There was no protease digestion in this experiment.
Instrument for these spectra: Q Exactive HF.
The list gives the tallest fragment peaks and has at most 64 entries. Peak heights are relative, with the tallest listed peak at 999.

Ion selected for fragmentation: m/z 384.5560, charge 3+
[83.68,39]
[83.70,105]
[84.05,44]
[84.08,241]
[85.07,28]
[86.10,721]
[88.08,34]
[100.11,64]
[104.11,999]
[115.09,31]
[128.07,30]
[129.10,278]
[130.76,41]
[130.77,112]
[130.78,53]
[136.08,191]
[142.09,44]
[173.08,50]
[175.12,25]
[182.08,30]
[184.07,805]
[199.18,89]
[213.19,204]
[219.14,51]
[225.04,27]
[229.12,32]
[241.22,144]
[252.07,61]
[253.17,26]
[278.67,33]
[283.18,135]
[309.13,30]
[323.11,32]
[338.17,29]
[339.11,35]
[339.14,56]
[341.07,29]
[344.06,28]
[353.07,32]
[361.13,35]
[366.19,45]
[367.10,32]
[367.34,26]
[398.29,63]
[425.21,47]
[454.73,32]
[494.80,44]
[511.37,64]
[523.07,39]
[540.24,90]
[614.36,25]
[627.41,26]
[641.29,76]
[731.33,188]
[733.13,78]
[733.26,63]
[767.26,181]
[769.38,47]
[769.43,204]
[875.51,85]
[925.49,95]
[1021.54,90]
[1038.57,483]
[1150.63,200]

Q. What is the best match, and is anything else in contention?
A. LIRKTDRSY
Posterior probability: 0.99

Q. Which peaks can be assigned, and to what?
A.
84.08 immonium K-NH3
86.10 immonium L/I
136.08 immonium Y
182.08 y1
199.18 a2
398.29 int. IRK
425.21 y3
454.73 y7-NH3++
511.37 b4
540.24 y4
641.29 y5
769.38 y6
925.49 y7
1021.54 y8-NH3
1038.57 y8

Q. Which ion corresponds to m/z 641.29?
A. The peak at m/z 641.29 is y5: the last 5 residues (TDRSY), charge 1+.

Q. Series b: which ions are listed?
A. b4.

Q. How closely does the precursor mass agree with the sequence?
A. The calculated m/z equals 384.5559; accordingly, the error equals +0.3 ppm.